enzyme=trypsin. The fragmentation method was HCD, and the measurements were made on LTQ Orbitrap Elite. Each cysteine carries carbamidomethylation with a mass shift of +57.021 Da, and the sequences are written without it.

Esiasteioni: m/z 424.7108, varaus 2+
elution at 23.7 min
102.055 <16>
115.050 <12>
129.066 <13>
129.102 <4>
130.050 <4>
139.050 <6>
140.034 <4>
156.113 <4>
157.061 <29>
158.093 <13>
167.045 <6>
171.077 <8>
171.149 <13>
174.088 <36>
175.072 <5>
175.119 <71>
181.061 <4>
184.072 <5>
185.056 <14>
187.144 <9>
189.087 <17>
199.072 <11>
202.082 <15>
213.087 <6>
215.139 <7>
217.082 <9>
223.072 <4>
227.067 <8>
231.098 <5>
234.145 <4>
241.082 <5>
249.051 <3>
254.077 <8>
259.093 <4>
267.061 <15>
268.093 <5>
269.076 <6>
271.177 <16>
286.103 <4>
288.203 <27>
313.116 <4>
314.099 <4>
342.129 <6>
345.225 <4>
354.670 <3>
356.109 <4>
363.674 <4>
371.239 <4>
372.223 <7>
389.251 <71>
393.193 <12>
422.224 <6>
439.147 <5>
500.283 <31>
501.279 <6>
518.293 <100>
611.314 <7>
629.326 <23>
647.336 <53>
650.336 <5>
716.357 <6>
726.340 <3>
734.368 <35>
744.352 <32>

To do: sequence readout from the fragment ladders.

The neutral mass of the precursor (m/z 424.7108, 2+) is 847.407 Da.

Reading from the C-terminal end, the y series starts at water plus a proton (19.018):
y1 175.119: +156.101 = R
y2 288.203: +113.084 = L/I
y3 389.251: +101.048 = T
y4 518.293: +129.042 = E
y5 647.336: +129.043 = E
y6 734.368: +87.032 = S
Last y ion to MH+: 114.05 = N

The assignment is NSEETLR, and calculation gives its mass as 847.404 Da. Note that the steps do not separate L from I.

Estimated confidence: probable, 90%
Fragment matches: 102.055 E immonium, 158.093 y(1)-NH3, 174.088 a(2), 175.119 y(1), 184.072 b(2)-H2O, 185.056 b(2)-NH3, 187.144 internal TL-CO, 189.087 internal SE-CO, 199.072 internal SE-H2O, 202.082 b(2), 213.087 internal ET-H2O, 215.139 internal TL, 217.082 internal SE, 231.098 internal ET, 241.082 internal EE-H2O, 259.093 internal EE, 271.177 y(2)-NH3, 288.203 y(2), 313.116 b(3)-H2O, 314.099 b(3)-NH3, 371.239 y(3)-H2O, 372.223 y(3)-NH3, 389.251 y(3), 500.283 y(4)-H2O, 518.293 y(4), 629.326 y(5)-H2O, 647.336 y(5), 716.357 y(6)-H2O, 734.368 y(6)